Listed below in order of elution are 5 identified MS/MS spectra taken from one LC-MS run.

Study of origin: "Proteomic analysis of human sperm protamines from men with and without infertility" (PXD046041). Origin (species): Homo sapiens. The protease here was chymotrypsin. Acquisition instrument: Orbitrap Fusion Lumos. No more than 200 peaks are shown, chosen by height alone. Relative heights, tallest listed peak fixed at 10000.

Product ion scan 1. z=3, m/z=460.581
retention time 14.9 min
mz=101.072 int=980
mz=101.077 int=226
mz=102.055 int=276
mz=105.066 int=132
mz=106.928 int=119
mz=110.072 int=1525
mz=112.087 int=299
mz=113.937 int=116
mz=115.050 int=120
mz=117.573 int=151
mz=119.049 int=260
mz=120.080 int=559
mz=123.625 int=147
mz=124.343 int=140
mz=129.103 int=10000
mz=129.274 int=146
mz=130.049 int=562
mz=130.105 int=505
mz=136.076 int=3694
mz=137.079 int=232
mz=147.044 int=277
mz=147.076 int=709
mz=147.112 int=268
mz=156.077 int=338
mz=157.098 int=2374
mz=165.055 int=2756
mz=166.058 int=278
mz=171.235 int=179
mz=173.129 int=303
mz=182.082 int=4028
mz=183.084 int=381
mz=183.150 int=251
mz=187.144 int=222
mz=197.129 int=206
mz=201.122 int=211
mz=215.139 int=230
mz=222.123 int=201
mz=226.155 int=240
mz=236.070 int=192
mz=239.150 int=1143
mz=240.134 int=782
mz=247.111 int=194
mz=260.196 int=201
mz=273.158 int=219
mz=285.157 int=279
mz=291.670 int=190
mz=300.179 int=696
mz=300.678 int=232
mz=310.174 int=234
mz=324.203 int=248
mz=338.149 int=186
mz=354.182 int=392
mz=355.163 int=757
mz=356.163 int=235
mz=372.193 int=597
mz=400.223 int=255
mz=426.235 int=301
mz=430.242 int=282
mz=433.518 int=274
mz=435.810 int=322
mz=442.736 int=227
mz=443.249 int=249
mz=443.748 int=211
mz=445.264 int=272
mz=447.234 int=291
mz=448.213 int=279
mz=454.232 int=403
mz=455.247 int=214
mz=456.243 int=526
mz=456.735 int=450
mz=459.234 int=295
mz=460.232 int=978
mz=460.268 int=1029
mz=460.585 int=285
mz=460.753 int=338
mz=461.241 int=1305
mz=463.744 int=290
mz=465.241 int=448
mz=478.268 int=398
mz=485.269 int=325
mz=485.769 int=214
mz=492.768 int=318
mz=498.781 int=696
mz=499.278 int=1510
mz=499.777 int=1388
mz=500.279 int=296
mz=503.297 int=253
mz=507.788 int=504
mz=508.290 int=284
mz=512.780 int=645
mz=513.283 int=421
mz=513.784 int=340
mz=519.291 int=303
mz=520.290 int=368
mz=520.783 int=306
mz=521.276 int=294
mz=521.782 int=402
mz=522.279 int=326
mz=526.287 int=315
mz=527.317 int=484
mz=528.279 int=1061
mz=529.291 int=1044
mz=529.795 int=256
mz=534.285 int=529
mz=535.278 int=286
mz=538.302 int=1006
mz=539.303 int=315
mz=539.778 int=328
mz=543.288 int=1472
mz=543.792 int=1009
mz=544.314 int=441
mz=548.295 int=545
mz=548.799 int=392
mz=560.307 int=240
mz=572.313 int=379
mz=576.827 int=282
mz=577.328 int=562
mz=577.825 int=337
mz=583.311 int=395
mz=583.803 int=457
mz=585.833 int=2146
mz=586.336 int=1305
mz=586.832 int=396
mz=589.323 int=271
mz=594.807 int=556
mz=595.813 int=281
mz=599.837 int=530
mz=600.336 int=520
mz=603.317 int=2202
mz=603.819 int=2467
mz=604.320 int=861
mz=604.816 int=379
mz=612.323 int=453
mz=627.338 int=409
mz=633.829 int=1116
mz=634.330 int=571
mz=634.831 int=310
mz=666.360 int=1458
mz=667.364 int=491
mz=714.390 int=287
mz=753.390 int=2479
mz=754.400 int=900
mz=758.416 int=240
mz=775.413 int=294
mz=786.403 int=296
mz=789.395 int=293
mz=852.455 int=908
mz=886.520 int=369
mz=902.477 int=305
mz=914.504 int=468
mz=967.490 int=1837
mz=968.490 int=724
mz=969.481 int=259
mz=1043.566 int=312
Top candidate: GVQKDVSQRSIY
How sure: firm
PTMs: none
Matched intensity: 49%
Observed mass: 1378.721 Da
Termini: one end was not made by the enzyme
Residues the ladder does not order: G1-V2, R9-S10
Annotated peaks:
101.072	immonium Q
112.087	immonium R-NH3
129.103	a2
130.105	a2 isotope
136.076	immonium Y
137.079	immonium Y isotope
157.098	b2
173.129	internal-SI-CO
182.082	y1
183.084	y1 isotope
201.122	internal-SI
285.157	b3
459.234	internal-SQRS
460.585	prec^3+
520.290	y4-H2O
521.276	y4-NH3
528.279	b5
534.285	b10-H2O^2+
538.302	y4
539.303	y4 isotope
539.778	y9-NH3^2+
543.288	b10^2+
543.792	b10^2+ isotope
548.295	y9^2+
548.799	y9^2+ isotope
599.837	b11^2+
600.336	b11^2+ isotope
603.317	y10-H2O^2+
603.819	y10-NH3^2+
604.320	y10-NH3^2+ isotope
604.816	y10-NH3^2+ 2nd isotope
612.323	y10^2+
627.338	b6
666.360	y5
667.364	y5 isotope
714.390	b7
753.390	y6
754.400	y6 isotope
852.455	y7
967.490	y8
968.490	y8 isotope

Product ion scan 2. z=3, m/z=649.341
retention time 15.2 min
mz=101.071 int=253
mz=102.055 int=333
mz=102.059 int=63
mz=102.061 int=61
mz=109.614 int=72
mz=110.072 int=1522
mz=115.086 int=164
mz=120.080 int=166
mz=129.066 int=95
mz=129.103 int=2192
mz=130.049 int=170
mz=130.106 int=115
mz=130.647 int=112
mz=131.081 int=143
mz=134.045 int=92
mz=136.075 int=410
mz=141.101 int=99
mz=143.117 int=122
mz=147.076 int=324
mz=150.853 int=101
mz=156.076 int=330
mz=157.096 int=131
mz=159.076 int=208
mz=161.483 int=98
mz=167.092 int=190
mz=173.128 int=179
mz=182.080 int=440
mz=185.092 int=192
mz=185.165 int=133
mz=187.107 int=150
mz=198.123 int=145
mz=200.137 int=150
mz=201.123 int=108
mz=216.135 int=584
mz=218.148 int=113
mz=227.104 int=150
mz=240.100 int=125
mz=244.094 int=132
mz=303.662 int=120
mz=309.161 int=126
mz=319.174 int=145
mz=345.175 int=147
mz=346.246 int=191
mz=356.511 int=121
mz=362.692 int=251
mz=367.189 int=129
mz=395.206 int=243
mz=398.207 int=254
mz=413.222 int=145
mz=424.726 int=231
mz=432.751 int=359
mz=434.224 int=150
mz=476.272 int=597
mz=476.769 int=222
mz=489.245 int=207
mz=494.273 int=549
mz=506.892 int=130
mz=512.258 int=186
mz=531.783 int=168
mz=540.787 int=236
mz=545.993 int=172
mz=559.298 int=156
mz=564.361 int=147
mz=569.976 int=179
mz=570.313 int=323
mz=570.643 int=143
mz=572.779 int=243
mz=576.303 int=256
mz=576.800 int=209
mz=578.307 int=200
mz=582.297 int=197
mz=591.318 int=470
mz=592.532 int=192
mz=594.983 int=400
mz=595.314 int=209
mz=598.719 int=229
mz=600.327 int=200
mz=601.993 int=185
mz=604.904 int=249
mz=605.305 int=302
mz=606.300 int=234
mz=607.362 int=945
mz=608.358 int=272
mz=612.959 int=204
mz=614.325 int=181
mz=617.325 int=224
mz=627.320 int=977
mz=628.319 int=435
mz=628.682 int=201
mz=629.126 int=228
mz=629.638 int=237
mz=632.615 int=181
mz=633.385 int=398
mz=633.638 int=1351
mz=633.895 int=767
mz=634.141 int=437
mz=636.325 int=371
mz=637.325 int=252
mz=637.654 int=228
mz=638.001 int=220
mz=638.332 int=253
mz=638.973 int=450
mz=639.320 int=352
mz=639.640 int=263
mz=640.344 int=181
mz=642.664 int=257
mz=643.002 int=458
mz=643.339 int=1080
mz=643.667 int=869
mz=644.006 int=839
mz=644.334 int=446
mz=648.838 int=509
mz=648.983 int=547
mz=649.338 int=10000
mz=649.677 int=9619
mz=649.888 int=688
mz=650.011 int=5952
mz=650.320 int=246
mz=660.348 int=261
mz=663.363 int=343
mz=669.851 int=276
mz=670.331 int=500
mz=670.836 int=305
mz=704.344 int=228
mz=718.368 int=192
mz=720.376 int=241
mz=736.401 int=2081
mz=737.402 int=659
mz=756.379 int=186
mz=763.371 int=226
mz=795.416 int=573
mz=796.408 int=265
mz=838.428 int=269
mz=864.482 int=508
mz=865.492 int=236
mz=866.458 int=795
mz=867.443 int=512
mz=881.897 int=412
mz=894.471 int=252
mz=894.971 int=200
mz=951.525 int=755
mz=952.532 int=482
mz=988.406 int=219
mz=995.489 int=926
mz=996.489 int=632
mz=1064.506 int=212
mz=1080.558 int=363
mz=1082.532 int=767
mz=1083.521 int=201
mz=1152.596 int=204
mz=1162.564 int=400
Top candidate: SAPRSGAPAAESKEIVRGY
How sure: firm
PTMs: none
Matched intensity: 61%
Observed mass: 1945.001 Da
Termini: one end was not made by the enzyme
Residues the ladder does not order: S1-A2, P3-A7, R17-G18
Annotated peaks:
101.071	internal-GA-CO
102.055	immonium E
129.066	internal-GA
131.081	a2
136.075	immonium Y
159.076	b2
182.080	y1
198.123	internal-SK-H2O
216.135	internal-SK
345.175	internal-ESK
362.692	b8^2+
395.206	y3
398.207	b9^2+
424.726	b10-H2O^2+
432.751	y7^2+
476.272	y8^2+
489.245	b11-H2O^2+
494.273	y4
531.783	y9-H2O^2+
540.787	y9^2+
576.303	y10^2+
576.800	y10^2+ isotope
607.362	y5
627.320	b7
628.319	b7 isotope
643.339	prec-H2O^3+
649.338	prec^3+
649.677	prec^3+ isotope
650.011	prec^3+ 2nd isotope
660.348	y12^2+
670.331	b14^2+
670.836	b14^2+ isotope
718.368	b15-NH3^2+
736.401	y6
737.402	y6 isotope
795.416	b9
864.482	y7
865.492	y7 isotope
866.458	b10
894.471	y17^2+
894.971	y17^2+ isotope
951.525	y8
952.532	y8 isotope
995.489	b11
996.489	b11 isotope
1064.506	b12-H2O
1080.558	y9
1082.532	b12

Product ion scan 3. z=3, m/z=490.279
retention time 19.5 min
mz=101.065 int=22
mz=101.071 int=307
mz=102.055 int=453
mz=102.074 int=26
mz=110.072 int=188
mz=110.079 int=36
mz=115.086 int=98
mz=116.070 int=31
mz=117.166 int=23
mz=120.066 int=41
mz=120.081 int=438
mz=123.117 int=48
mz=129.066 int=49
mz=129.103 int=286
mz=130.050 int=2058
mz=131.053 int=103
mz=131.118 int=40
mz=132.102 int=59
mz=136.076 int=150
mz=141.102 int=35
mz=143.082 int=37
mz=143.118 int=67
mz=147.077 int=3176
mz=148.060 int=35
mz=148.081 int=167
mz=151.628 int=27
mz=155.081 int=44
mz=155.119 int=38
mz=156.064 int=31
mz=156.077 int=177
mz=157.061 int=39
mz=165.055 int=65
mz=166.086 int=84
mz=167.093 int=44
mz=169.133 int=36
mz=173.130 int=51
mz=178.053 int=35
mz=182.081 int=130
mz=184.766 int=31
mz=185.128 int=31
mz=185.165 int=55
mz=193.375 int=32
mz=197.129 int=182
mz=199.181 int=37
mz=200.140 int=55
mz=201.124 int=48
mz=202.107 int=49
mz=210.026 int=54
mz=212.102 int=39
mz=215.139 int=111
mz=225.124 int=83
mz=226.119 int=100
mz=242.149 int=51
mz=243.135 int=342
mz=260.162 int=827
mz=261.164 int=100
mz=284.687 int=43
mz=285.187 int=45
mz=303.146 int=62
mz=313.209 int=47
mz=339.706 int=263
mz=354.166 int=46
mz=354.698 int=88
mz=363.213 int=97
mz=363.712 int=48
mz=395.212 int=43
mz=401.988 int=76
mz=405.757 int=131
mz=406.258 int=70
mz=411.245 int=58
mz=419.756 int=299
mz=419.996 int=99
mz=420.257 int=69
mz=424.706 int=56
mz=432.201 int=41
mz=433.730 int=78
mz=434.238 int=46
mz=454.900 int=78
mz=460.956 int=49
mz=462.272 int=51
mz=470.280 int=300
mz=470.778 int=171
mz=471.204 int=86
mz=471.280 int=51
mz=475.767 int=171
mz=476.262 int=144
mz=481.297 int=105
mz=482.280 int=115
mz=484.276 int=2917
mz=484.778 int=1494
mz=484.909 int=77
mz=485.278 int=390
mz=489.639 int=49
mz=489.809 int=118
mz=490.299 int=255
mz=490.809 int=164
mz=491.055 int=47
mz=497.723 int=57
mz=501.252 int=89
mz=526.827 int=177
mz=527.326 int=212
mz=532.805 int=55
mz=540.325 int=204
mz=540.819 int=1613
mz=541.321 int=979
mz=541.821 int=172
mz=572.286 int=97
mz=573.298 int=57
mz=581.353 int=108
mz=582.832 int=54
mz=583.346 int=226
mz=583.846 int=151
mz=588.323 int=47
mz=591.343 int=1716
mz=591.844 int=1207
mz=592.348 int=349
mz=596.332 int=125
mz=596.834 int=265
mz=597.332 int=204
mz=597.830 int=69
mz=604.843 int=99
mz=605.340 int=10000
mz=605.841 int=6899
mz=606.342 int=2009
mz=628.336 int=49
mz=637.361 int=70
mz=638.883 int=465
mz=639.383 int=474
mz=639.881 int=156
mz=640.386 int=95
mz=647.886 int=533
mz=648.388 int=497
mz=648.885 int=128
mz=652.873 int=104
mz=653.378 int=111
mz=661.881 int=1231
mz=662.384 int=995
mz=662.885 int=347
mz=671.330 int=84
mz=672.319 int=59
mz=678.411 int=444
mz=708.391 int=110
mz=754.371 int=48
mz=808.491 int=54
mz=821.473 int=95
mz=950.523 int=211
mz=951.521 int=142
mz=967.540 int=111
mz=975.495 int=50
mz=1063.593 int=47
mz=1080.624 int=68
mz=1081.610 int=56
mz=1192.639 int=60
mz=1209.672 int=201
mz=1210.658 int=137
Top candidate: RRNVQALEIELQ
How sure: good
PTMs: none
Matched intensity: 72%
Observed mass: 1467.815 Da
Termini: one end was not made by the enzyme
Residues the ladder does not order: N3-A6
Annotated peaks:
101.071	immonium Q
102.055	immonium E
102.074	immonium Q isotope
129.066	y1-H2O
130.050	y1-NH3
131.053	y1-NH3 isotope
147.077	y1
148.081	y1 isotope
185.128	internal-AL
242.149	y2-H2O
243.135	y2-NH3
260.162	y2
261.164	y2 isotope
313.209	b2
354.698	b6-NH3^2+
363.213	b6^2+
363.712	b6^2+ isotope
411.245	b7-NH3^2+
419.756	b7^2+
420.257	b7^2+ isotope
475.767	b8-NH3^2+
484.276	b8^2+
484.778	b8^2+ isotope
485.278	b8^2+ 2nd isotope
540.819	b9^2+
541.321	b9^2+ isotope
541.821	b9^2+ 2nd isotope
596.332	b10-H2O^2+
605.340	b10^2+
605.841	b10^2+ isotope
606.342	b10^2+ 2nd isotope
637.361	b5-NH3
652.873	b11-H2O^2+
653.378	b11-H2O^2+ isotope
661.881	b11^2+
662.384	b11^2+ isotope
662.885	b11^2+ 2nd isotope
708.391	b6-NH3
821.473	b7-NH3
950.523	b8-NH3
951.521	b8-NH3 isotope
967.540	b8
1080.624	b9
1192.639	b10-NH3
1209.672	b10

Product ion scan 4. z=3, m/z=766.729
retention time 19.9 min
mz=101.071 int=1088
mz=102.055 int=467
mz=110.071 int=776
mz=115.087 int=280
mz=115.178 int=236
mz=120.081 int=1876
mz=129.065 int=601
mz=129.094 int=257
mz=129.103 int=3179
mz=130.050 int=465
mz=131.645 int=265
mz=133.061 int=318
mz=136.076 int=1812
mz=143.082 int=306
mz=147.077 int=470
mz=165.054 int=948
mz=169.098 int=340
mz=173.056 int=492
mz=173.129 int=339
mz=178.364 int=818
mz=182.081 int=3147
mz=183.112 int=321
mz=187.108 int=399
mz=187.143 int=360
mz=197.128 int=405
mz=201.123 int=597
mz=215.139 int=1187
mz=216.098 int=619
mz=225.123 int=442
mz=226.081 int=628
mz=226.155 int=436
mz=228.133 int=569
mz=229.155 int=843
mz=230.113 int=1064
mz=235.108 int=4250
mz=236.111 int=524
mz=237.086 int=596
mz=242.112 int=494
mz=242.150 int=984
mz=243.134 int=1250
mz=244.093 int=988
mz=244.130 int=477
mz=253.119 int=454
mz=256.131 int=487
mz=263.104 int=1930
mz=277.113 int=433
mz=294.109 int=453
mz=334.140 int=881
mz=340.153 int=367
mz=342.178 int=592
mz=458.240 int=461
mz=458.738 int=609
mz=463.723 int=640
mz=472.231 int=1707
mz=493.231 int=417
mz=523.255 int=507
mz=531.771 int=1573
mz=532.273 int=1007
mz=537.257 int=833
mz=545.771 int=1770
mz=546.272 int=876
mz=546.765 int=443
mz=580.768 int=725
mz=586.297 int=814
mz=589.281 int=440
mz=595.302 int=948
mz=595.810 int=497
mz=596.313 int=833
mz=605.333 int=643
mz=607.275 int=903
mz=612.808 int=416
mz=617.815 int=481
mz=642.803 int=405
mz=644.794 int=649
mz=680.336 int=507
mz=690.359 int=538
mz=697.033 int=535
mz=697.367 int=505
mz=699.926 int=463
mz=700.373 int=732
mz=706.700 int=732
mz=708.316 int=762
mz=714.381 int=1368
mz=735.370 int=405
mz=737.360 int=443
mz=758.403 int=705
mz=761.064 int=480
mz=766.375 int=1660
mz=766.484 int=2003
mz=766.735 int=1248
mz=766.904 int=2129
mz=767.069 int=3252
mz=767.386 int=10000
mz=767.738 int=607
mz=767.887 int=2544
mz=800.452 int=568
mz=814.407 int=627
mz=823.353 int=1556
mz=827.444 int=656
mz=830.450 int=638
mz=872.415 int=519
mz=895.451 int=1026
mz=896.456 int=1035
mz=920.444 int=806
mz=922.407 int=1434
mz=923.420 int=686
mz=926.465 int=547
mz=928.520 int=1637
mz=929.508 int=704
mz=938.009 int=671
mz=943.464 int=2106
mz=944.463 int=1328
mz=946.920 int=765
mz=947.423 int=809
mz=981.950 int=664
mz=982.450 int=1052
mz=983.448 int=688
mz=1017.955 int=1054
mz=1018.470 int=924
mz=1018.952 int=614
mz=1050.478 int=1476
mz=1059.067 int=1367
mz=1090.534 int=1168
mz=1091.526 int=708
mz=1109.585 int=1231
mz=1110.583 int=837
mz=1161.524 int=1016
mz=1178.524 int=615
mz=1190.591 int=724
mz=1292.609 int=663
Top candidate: KRTNAENEFVTIKKDVDGAY
How sure: good
PTMs: none
Matched intensity: 32%
Observed mass: 2297.165 Da
Termini: one end was not made by the enzyme
Residues the ladder does not order: K1-E6, T11-I12, D15-G18
Annotated peaks:
102.055	immonium E
120.081	immonium F
136.076	immonium Y
182.081	y1
235.108	y2-H2O
236.111	y2-H2O isotope
244.093	internal-DGA
253.119	y2
342.178	b6-NH3^2+
463.723	b8-NH3^2+
472.231	b8^2+
537.257	b9-NH3^2+
545.771	b9^2+
546.272	b9^2+ isotope
586.297	b10-H2O^2+
595.302	b10^2+
700.373	b6
761.064	prec-NH3^3+
766.735	prec^3+
767.069	prec^3+ isotope
814.407	b7
830.450	b14^2+
895.451	y8
896.456	y8 isotope
928.520	b16-H2O^2+
943.464	b8
944.463	b8 isotope
1059.067	b19^2+
1090.534	b9
1109.585	y10
1110.583	y10 isotope

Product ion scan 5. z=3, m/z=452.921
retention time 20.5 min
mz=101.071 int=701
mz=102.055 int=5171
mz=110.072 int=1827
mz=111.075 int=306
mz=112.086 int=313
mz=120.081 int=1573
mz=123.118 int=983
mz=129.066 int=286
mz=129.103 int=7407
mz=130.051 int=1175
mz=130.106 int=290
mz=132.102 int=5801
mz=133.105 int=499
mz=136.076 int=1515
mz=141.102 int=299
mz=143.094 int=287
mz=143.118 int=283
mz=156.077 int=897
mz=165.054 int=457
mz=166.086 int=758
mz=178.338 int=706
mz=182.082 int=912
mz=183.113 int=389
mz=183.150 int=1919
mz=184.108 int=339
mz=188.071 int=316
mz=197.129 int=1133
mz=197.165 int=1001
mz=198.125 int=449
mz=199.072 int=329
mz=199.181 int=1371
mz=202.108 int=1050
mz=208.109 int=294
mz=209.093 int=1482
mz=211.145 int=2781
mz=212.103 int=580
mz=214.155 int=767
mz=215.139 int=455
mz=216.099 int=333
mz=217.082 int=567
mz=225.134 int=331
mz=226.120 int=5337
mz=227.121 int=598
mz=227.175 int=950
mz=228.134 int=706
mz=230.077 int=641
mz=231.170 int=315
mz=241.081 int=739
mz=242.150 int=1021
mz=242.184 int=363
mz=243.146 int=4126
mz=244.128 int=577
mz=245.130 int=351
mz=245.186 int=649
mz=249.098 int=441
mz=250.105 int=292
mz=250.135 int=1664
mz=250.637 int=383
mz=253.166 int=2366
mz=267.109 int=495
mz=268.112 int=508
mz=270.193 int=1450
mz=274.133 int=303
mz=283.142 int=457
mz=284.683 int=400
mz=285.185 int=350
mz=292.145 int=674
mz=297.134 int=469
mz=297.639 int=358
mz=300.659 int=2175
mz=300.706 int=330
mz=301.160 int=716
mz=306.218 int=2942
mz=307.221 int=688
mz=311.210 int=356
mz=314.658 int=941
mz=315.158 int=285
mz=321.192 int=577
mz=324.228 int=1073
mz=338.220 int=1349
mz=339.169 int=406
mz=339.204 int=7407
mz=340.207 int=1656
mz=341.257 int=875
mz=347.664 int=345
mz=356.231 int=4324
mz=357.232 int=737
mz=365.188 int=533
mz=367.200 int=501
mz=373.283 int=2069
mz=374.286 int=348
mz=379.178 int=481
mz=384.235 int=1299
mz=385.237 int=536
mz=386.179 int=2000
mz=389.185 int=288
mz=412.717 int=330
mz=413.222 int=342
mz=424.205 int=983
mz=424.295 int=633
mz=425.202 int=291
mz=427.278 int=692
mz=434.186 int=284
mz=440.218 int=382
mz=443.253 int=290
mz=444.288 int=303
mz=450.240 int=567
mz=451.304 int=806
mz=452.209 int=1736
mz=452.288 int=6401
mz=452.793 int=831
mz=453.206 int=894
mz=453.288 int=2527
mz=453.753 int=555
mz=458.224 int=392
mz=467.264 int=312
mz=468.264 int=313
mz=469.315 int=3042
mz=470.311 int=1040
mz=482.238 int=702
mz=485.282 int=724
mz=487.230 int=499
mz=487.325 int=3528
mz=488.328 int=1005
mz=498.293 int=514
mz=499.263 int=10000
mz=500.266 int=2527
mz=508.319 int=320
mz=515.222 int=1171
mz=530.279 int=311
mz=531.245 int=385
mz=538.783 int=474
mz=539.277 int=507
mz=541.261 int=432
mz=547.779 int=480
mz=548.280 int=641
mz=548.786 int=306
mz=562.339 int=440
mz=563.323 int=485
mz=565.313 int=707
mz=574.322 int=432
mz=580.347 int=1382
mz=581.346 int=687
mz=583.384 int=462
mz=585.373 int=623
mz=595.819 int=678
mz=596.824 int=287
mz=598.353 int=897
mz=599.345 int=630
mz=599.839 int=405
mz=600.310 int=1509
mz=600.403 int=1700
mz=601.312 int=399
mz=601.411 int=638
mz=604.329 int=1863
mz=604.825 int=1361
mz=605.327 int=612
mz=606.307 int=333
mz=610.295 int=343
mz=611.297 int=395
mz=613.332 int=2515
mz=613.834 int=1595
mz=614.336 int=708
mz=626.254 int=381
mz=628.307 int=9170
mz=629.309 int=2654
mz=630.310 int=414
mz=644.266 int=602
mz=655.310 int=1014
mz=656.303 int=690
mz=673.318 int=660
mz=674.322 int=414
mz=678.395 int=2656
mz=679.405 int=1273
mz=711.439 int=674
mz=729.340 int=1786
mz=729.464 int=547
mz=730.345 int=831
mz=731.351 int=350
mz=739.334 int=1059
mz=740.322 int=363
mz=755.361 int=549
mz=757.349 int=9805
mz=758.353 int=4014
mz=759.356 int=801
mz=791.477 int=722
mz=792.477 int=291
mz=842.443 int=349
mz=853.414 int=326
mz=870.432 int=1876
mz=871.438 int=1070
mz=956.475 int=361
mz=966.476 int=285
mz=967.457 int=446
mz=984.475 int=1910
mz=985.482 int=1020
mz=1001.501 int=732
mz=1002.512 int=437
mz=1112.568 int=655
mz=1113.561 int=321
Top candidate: IRNDEELNKLL
How sure: firm
PTMs: none
Matched intensity: 45%
Observed mass: 1355.741 Da
Termini: one end was not made by the enzyme
Residues the ladder does not order: I1-R2
Annotated peaks:
102.055	immonium E
112.086	immonium R-NH3
132.102	y1
133.105	y1 isotope
184.108	b3-NH3^2+
227.175	y2-H2O
245.186	y2
250.135	b4^2+
250.637	b4^2+ isotope
253.166	b2-NH3
270.193	b2
300.706	y5^2+
314.658	b5^2+
315.158	b5^2+ isotope
356.231	internal-LNK
357.232	internal-LNK isotope
373.283	y3
374.286	y3 isotope
379.178	b6^2+
384.235	b3
385.237	b3 isotope
386.179	internal-RND
469.315	y4-H2O
482.238	b4-NH3
487.325	y4
488.328	y4 isotope
499.263	b4
500.266	b4 isotope
515.222	internal-RNDE
547.779	b9-H2O^2+
548.280	b9-NH3^2+
548.786	b9-NH3^2+ isotope
583.384	y5-NH3
600.310	a5
600.403	y5
601.312	a5 isotope
601.411	y5 isotope
604.329	b10-H2O^2+
610.295	b5-H2O
613.332	b10^2+
613.834	b10^2+ isotope
614.336	b10^2+ 2nd isotope
628.307	b5
629.309	b5 isotope
630.310	b5 2nd isotope
711.439	y6-H2O
739.334	b6-H2O
740.322	b6-NH3
757.349	b6
758.353	b6 isotope
759.356	b6 2nd isotope
842.443	a7
853.414	b7-NH3
870.432	b7
871.438	b7 isotope
966.476	b8-H2O
967.457	b8-NH3
984.475	b8
985.482	b8 isotope
1112.568	b9